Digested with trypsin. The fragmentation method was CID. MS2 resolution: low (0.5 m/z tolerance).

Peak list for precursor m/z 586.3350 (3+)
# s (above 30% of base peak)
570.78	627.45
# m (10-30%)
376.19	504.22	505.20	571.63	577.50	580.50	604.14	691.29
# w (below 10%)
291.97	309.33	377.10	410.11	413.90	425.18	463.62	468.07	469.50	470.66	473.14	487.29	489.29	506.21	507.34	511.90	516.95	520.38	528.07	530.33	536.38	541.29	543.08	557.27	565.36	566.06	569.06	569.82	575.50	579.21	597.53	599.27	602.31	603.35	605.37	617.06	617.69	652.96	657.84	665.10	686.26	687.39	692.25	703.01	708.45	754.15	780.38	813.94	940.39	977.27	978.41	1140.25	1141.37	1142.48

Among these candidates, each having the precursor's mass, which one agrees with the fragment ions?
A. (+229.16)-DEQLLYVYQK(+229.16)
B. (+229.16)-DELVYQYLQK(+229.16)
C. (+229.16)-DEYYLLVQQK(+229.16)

Best fit: B
Matching the b and y ions to the spectrum gives 3 for A, 9 for B and 2 for C.

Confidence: very high
Fragment assignments: 376.19 y1 | 377.10 y1 M+1 | 425.18 b5 2+ | 487.29 y2-NH3 | 489.29 b6 2+ | 504.22 y2 | 570.78 b7 2+ | 577.50 y7-NH3 2+ | 580.50 prec-H2O 3+ | 627.45 b8 2+ | 686.26 b4 | 691.29 b9 2+ | 780.38 y4